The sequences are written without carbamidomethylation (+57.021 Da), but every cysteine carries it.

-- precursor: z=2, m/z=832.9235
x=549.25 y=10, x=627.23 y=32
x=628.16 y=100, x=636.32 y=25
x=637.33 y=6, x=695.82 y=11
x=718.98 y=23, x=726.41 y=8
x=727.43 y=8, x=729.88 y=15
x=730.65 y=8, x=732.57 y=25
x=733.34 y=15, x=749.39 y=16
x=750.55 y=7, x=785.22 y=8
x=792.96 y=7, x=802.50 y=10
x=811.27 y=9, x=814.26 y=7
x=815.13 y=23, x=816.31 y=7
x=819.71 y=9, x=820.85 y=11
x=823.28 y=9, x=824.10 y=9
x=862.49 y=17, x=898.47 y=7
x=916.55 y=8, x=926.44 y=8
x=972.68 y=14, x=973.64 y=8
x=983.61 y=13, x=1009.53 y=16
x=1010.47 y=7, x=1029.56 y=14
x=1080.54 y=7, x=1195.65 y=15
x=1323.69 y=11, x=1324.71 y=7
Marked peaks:
y5 549.25
y6 +S 636.32
y7 +L 749.39
y8 +L 862.49
y9 +F 1009.53
y10 +A 1080.54
y11 +D 1195.65
y13 +GA 1323.69
y14++ +L 718.98
b9 916.55
b10 +L 1029.56
b9-H2O 898.47
precursor-H2O++ 824.10
y6 iso1 637.33
y7 iso1 750.55
y9 iso1 1010.47
y13 iso1 1324.71
Best match: EVLGADAFLLSSDAEK
Match probability: 99%
Modified residues: none | Molecular formula: C73H117N17O27 | Calculated monoisotopic mass: 1663.8305 Da | Precursor error: +1.2 ppm | Intensity explained: 36% | Bond coverage: 9 of 15 | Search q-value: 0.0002 | Protein: Enoyl reductase (ER) domain-containing protein (KP509_25G051400, A0A8T2RQ47) | Position in protein: 240-255 | Observed mass: 1663.832 Da | Residues the ladder does not order: E1-V2, G4-A5, S12-K16

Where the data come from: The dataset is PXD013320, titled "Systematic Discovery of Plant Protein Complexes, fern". The sample originates from Ceratopteris richardii. Sample conditions: run type: fraction series; material: frond extract; extract: native extract, size exclusion chromatography. The digesting enzyme was trypsin. Note that the instrument was Orbitrap Fusion. Expect fragment mass errors of up to 0.5 m/z.